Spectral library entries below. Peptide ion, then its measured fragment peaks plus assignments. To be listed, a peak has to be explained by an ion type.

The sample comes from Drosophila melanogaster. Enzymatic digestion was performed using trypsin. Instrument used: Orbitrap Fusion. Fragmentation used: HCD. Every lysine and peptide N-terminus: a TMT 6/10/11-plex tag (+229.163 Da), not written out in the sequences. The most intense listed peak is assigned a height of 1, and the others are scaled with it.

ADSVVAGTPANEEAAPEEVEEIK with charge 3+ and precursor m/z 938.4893
1. [169.097,0.16] internal PA
2. [199.108,0.20] internal TP
3. [227.103,0.40] internal PE
4. [230.170,1.00] intact tag
5. [244.093,0.19] internal NE
6. [283.140,0.33] internal PAN
7. [356.145,0.45] internal PEE
8. [376.276,0.97] y1+
9. [412.183,0.30] internal PANE
10. [416.234,0.31] b2+
11. [489.360,0.50] y2+
12. [503.266,0.30] b3+
13. [541.225,0.19] internal PANEE
14. [574.340,0.26] a4+
15. [602.335,0.85] b4+
16. [618.402,0.38] y3+
17. [701.403,0.98] b5+
18. [747.445,0.55] y4+
19. [772.441,0.67] b6+
20. [829.462,0.57] b7+
21. [846.514,0.30] y5+
22. [902.515,0.28] a8+
23. [912.499,0.42] b8-H2O+
24. [930.510,0.88] b8+
25. [975.556,0.21] y6+
26. [1201.651,0.90] y8+
Estimated probability: 0.99

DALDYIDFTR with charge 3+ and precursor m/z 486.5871
1. [120.081,0.08] immonium F
2. [136.076,0.49] immonium Y
3. [158.092,0.05] y1-NH3+
4. [175.119,0.14] y1+
5. [230.170,0.12] intact tag
6. [235.108,0.09] internal DF-CO
7. [259.140,0.10] y2-NH3+
8. [263.103,0.04] internal DF
9. [276.166,0.05] y2+
10. [345.197,0.15] b1+
11. [388.239,0.09] a2+
12. [406.208,0.03] y3-NH3+
13. [416.234,0.32] b2+
14. [423.235,0.31] y3+
15. [501.323,0.05] a3+
16. [521.235,0.03] y4-NH3+
17. [529.318,0.17] b3+
18. [538.262,0.50] y4+
19. [644.345,1.00] b4+
20. [651.346,0.13] y5+
21. [779.414,0.06] a5+
22. [807.409,0.13] b5+
23. [814.410,0.03] y6+
Estimated probability: 0.99

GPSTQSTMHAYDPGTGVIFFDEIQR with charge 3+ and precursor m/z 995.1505
1. [175.119,0.27] y1+
2. [209.103,0.19] internal HA
3. [230.170,0.73] intact tag
4. [287.192,0.15] b1+
5. [412.219,0.14] internal PGTGV
6. [416.262,0.18] y3+
7. [471.276,0.13] b3+
8. [487.193,0.22] internal HAYD
9. [545.304,0.63] y4+
10. [572.324,0.20] b4+
11. [578.784,0.37] b9++
12. [614.303,0.21] b10++
13. [700.383,0.27] b5+
14. [753.349,0.28] b12++
15. [769.405,0.15] b6-H2O+
16. [787.416,0.25] b6+
17. [860.468,0.18] a7+
18. [870.452,0.30] b7-H2O+
19. [888.463,0.77] b7+
20. [954.468,0.19] y7+
21. [991.508,0.23] a8+
22. [1001.493,0.15] b8-H2O+
23. [1019.503,0.98] b8+
24. [1067.552,0.19] y8+
25. [1223.642,0.13] y10+
26. [1224.644,0.14] y10+ 13C
27. [1478.763,0.91] y13+
28. [1479.767,1.00] y13+ 13C
Estimated probability: 0.99

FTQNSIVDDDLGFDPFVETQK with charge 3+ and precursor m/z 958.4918
1. [120.081,0.33] immonium F
2. [201.123,0.10] internal SI
3. [217.133,0.33] internal PF-CO
4. [230.170,1.00] intact tag
5. [245.128,0.34] internal PF
6. [344.196,0.12] internal PFV
7. [346.088,0.17] internal DDD
8. [360.155,0.15] internal FDP
9. [376.275,0.90] y1+
10. [377.238,0.15] b1+
11. [445.156,0.17] internal VDDD
12. [478.286,0.13] b2+
13. [504.334,0.34] y2+
14. [605.382,0.60] y3+
15. [606.344,0.25] b3+
16. [716.413,0.15] y4-H2O+
17. [720.387,0.29] b4+
18. [734.424,0.78] y4+
19. [779.424,0.15] a5+
20. [789.409,0.27] b5-H2O+
21. [807.419,0.80] b5+
22. [833.493,0.40] y5+
23. [892.508,0.15] a6+
24. [902.494,0.10] b6-H2O+
25. [920.504,0.63] b6+
26. [980.561,0.16] y6+
27. [1019.571,0.25] b7+
28. [1077.613,0.79] y7+
29. [1134.598,0.19] b8+
30. [1192.640,0.16] y8+
31. [1249.624,0.11] b9+
32. [1364.652,0.40] b10+
Estimated probability: 0.99